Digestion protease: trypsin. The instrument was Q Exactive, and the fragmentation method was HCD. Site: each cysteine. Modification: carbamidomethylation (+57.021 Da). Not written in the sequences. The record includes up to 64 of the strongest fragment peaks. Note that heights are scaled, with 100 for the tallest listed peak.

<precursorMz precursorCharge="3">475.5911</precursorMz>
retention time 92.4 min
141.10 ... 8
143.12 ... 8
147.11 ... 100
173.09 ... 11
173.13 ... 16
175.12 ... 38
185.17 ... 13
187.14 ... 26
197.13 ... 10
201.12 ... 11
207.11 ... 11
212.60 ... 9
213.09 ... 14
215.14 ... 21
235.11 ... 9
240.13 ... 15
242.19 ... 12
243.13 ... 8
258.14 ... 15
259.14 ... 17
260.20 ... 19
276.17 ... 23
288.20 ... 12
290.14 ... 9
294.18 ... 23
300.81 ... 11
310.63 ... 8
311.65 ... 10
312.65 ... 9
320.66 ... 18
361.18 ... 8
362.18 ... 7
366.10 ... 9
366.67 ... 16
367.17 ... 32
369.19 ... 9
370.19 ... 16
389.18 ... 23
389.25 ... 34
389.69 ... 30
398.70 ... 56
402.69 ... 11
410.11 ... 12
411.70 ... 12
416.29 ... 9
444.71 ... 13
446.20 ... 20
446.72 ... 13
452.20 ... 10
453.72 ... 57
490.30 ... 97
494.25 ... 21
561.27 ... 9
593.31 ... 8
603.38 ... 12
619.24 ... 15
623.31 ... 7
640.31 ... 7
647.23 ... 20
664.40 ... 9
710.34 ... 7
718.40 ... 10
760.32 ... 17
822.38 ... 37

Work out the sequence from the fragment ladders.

Neutral precursor mass: 1423.751 Da, from m/z 475.5911 at charge 3+.

Stepping through the y ions from the C-terminus, beginning from water plus a proton (19.018):
y1 175.12: +156.10 = R
y2 276.17: +101.05 = T
y3 389.25: +113.08 = L/I
y4 490.30: +101.05 = T
y5 603.38: +113.08 = L/I
y6 718.40: +115.02 = D
The whole peptide (MH+) lies 706.36 above the last y ion, matching a gap of unknown composition

Beginning at a proton (1.007), read the b ions from the N-terminus:
b(n) 494.25: +493.24 = a gap of unknown composition
b(n) 593.31: +99.06 = V
b(n) 822.38: +229.07 = a gap (could be D + N, in either order)

Joining the ladders at b 593.31 and y 718.40: 114.06 = N

These steps get as far as [gap 493.24]VNDLTLTR, leaving the gaps open. Read L as L or I.

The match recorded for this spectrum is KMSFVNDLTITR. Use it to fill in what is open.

Gap 493.24 -> KMSF (493.236)
The peptide's calculated mass is 1423.749 Da.

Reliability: 0.99
Annotation: {"175.12": "y1+", "276.17": "y2+", "389.25": "y3+", "490.30": "y4+", "603.38": "y5+", "718.40": "y6+", "494.25": "b4+", "593.31": "b5+", "822.38": "b7+", "411.70": "b7++", "259.14": "y2-NH3+", "402.69": "b7-H2O++", "361.18": "int FVN"}